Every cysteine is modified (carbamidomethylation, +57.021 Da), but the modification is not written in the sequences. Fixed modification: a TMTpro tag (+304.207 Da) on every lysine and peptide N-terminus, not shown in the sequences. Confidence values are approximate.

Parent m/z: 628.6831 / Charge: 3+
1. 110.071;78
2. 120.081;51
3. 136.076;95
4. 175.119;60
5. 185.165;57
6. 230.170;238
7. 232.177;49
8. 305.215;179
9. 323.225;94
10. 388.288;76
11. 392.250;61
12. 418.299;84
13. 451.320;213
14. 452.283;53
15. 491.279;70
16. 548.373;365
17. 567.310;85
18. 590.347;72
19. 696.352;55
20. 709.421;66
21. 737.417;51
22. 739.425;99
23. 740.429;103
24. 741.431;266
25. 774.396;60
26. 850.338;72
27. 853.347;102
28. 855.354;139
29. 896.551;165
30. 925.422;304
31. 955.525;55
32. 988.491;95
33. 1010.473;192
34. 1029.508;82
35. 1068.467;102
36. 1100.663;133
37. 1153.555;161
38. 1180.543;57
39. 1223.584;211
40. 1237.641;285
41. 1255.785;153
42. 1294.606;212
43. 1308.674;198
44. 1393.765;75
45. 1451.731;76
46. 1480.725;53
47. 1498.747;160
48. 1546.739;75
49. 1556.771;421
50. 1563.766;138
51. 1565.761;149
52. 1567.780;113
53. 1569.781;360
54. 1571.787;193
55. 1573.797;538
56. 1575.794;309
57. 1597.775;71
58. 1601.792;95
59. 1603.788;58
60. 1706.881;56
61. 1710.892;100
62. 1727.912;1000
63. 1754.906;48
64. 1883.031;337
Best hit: GEGPEVDVNLPK with a sodium ion in place of a proton (+21.982 Da); the site is not settled [40%] / none of these [60%]
Neutral mass: 1883.027 Da
Annotation:
1. 110.071;78 (unknown)
2. 120.081;51 (unknown)
3. 136.076;95 (unknown)
4. 175.119;60 (unknown)
5. 185.165;57 (unknown)
6. 230.170;238 (unknown)
7. 232.177;49 (unknown)
8. 305.215;179 (intact tag)
9. 323.225;94 (unknown)
10. 388.288;76 (unknown)
11. 392.250;61 (unknown)
12. 418.299;84 (unknown)
13. 451.320;213 (y1)
14. 452.283;53 (unknown)
15. 491.279;70 (b2)
16. 548.373;365 (y2)
17. 567.310;85 (unknown)
18. 590.347;72 (unknown)
19. 696.352;55 (unknown)
20. 709.421;66 (unknown)
21. 737.417;51 (unknown)
22. 739.425;99 (unknown)
23. 740.429;103 (unknown)
24. 741.431;266 (unknown)
25. 774.396;60 (b5)
26. 850.338;72 (unknown)
27. 853.347;102 (unknown)
28. 855.354;139 (unknown)
29. 896.551;165 (unknown)
30. 925.422;304 (unknown)
31. 955.525;55 (unknown)
32. 988.491;95 (unknown)
33. 1010.473;192 (b7)
34. 1029.508;82 (unknown)
35. 1068.467;102 (unknown)
36. 1100.663;133 (unknown)
37. 1153.555;161 (unknown)
38. 1180.543;57 (unknown)
39. 1223.584;211 (b9)
40. 1237.641;285 (unknown)
41. 1255.785;153 (unknown)
42. 1294.606;212 (unknown)
43. 1308.674;198 (unknown)
44. 1393.765;75 (y10)
45. 1451.731;76 (unknown)
46. 1480.725;53 (unknown)
47. 1498.747;160 (unknown)
48. 1546.739;75 (unknown)
49. 1556.771;421 (unknown)
50. 1563.766;138 (unknown)
51. 1565.761;149 (unknown)
52. 1567.780;113 (unknown)
53. 1569.781;360 (unknown)
54. 1571.787;193 (unknown)
55. 1573.797;538 (unknown)
56. 1575.794;309 (unknown)
57. 1597.775;71 (unknown)
58. 1601.792;95 (unknown)
59. 1603.788;58 (unknown)
60. 1706.881;56 (unknown)
61. 1710.892;100 (unknown)
62. 1727.912;1000 (unknown)
63. 1754.906;48 (unknown)
64. 1883.031;337 (unknown)

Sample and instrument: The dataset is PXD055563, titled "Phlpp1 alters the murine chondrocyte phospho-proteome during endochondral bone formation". Organism: Mus musculus. Digested with trypsin. The instrument was Orbitrap Fusion Lumos.